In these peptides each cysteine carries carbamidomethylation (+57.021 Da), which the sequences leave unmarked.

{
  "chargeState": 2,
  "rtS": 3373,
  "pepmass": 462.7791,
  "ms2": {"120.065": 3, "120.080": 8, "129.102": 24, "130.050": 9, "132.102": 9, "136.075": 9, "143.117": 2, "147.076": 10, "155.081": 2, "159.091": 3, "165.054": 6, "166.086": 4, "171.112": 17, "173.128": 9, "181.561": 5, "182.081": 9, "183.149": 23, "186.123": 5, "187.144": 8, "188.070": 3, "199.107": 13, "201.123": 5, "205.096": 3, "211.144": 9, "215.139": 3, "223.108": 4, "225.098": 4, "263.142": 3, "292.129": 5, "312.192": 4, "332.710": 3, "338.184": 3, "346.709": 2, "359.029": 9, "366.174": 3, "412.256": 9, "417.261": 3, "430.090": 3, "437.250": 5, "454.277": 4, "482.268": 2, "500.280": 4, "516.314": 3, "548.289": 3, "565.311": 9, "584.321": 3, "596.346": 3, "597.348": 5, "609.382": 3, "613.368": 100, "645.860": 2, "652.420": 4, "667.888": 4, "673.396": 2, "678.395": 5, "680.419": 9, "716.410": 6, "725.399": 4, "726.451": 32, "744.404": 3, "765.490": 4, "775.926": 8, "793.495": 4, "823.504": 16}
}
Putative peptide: TPLPREVL
Estimated confidence: very high
PTMs: none; Precursor mass error: -0.4 ppm; From protein: Mitochondrial outer membrane protein SLC25A46 (SLC25A46, Q96AG3); Location: 184-191; Taxon: Homo sapiens; Order taken from the database: R5-V7
Fragment annotation:
mz,ion
132.102,y1
171.112,a2
183.149,int. PL-28
199.107,b2
211.144,int. PL
312.192,b3
412.256,y7^2
482.268,int. PREV
516.314,y4
596.346,y5-17
613.368,y5
726.451,y6
823.504,y7

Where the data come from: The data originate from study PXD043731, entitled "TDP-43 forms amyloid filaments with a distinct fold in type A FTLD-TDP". organism=Homo sapiens. The study determines cryo-EM structures of assembled TDP-43 filaments from prefrontal cortex of individuals with type A FTLD-TDP. Mass spectrometry of the sarkosyl-insoluble, pronase-treated filament fraction was used to identify post-translational modifications of assembled TDP-43. The two runs are STAGE-tip fractions of chymotryptic digests; there is no control group. The peptides result from digestion with chymotrypsin. Fragmentation by HCD; spectra measured on Orbitrap Eclipse.